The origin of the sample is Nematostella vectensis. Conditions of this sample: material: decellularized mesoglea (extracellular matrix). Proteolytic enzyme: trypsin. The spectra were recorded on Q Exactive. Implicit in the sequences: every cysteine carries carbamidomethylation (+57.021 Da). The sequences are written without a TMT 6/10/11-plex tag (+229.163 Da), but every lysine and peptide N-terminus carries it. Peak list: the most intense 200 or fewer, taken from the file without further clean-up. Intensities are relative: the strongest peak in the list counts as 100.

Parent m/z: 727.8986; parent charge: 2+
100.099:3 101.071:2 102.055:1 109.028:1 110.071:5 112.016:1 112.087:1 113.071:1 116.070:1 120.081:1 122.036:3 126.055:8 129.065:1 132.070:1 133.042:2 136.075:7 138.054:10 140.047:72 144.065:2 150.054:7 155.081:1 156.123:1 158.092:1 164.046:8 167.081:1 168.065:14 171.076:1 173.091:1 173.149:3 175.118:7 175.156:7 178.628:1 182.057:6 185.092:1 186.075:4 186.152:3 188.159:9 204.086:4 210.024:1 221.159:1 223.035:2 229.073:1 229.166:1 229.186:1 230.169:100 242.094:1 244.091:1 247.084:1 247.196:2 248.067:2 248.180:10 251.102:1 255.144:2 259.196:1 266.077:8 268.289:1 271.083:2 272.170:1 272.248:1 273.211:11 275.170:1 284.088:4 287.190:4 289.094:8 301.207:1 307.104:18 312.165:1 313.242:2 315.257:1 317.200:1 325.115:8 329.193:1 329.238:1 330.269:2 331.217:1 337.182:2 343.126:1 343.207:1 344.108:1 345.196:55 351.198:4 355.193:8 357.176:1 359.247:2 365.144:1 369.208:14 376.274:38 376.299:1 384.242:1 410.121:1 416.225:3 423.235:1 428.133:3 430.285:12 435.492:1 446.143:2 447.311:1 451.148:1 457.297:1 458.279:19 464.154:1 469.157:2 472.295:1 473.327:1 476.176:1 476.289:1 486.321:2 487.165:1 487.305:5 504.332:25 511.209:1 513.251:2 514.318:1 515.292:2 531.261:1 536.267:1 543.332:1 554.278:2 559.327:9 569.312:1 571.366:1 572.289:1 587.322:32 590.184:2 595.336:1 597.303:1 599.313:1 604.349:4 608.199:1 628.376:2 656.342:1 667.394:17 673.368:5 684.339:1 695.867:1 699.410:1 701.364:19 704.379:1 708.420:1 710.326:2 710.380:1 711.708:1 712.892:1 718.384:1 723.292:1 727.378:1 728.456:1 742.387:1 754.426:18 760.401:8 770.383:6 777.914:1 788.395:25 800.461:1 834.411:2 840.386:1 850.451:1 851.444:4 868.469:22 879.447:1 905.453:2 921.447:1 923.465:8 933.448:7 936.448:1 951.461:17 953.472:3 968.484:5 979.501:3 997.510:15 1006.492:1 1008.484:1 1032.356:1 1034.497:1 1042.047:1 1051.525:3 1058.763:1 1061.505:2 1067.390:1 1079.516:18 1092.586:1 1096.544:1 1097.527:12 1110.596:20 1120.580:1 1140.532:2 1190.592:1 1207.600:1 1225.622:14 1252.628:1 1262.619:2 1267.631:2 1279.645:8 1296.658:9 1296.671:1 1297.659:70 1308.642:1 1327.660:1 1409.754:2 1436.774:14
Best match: DLENSYQK 99%
Modified residues: only the fixed ones; Molecular formula: C58[13C]8H105N13[15N]2O21; Calculated monoisotopic mass: 1453.7819 Da; Precursor mass error: +0.5 ppm; Explained intensity: 49%; Backbone bonds with an ion: 7 of 7; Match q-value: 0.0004; Protein match: Uncharacterized protein (NEMVEDRAFT_v1g202038, A7RTS7); Location: 805-812; Species: Nematostella vectensis
Peaks accounted for: 376.274 y1; 504.332 y2; 667.394 y3; 754.426 y4; 868.469 y5; 997.510 y6; 1110.596 y7; 345.196 b1; 458.279 b2; 587.322 b3; 701.364 b4; 788.395 b5; 951.461 b6; 1079.516 b7; 359.247 y1-NH3; 486.321 y2-H2O; 487.305 y2-NH3; 850.451 y5-H2O; 851.444 y5-NH3; 979.501 y6-H2O; 1092.586 y7-H2O; 569.312 b3-H2O; 684.339 b4-NH3; 770.383 b5-H2O; 933.448 b6-H2O; 1061.505 b7-H2O; 317.200 a1; 430.285 a2; 559.327 a3; 673.368 a4; 760.401 a5; 923.465 a6; 1051.525 a7; 244.091 EN internal; 251.102 SY internal; 357.176 LEN internal; 365.144 NSY internal; 101.071 imm Q; 102.055 imm E; 136.075 imm Y; 230.169 cleaved tag